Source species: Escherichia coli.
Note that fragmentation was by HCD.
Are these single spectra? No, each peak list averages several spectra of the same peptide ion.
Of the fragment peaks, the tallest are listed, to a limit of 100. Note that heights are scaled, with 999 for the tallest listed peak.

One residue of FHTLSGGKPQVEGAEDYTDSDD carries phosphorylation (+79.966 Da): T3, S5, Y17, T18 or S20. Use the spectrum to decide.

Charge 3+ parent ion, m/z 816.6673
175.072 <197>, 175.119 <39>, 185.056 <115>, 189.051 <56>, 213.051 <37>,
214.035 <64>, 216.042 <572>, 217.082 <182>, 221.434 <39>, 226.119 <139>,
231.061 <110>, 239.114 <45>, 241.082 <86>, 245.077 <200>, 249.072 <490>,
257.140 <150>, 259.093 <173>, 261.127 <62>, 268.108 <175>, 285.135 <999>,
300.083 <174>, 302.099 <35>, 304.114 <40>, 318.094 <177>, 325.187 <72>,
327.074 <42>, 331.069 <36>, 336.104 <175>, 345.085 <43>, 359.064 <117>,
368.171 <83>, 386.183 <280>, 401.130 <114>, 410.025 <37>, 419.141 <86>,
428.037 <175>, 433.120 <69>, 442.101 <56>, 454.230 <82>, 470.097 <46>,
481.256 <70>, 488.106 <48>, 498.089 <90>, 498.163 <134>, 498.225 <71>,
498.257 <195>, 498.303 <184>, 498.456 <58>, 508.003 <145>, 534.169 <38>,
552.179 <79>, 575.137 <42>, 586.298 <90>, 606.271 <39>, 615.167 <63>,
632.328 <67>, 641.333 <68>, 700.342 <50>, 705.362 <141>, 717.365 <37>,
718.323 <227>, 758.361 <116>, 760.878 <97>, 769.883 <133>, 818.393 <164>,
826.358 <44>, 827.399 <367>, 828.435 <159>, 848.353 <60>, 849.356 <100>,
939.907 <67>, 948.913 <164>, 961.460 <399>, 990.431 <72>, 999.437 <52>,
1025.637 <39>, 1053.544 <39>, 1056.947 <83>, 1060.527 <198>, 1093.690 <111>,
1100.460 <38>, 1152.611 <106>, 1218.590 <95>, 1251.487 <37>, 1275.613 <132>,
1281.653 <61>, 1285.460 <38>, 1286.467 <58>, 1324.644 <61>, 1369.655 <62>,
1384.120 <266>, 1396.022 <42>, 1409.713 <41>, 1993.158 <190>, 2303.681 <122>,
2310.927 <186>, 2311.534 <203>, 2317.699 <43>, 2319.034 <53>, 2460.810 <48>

What is seen for y5 at 552.179 and b17^2 at 948.913 fits Y17 and does not fit T18. The assignment to Y17 agrees with y3 at 336.104, b17^2 at 948.913 and b19^2 at 1056.947, while the assignment to S20 does not. A modification at Y17 accounts for b14^2 at 705.362, b16^2 at 827.399 and b8 at 828.435, whereas one at S5 does not. The site is Y17, that is, FHTLSGGKPQVEGAEDY(+79.97)TDSDD.

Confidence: 0.99
Interpreted peaks:
216.042 imm Y(ph)
217.082 int. TD
226.119 int. PQ
231.061 y2-H2O
239.114 int. HT
245.077 int. ED
249.072 y2
257.140 a2
285.135 b2
304.114 int. TDS
318.094 y3-H2O
325.187 int. PQV
327.074 int. Y(+79.97)T-H2O
331.069 int. DY(+79.97)-CO
336.104 y3
345.085 int. Y(+79.97)T
359.064 int. DY(+79.97)
368.171 b3-H2O
386.183 b3
419.141 int. TDSD
433.120 y4-H2O
454.230 int. PQVE
470.097 int. EDY(+79.97)-H2O
481.256 b4-H2O
488.106 int. EDY(+79.97)
534.169 y5-H2O
552.179 y5
575.137 int. DY(+79.97)TD
586.298 b5
632.328 b12-H2O^2
641.333 b12^2
700.342 b7
705.362 b14^2
760.878 b15-H2O^2
769.883 b15^2
818.393 b16-H2O^2
827.399 b16^2
828.435 b8
939.907 b17-H2O^2
948.913 b17^2
990.431 b18-H2O^2
999.437 b18^2
1053.544 b10
1056.947 b19^2
1100.460 b20^2
1152.611 b11
1281.653 b12
1409.713 b14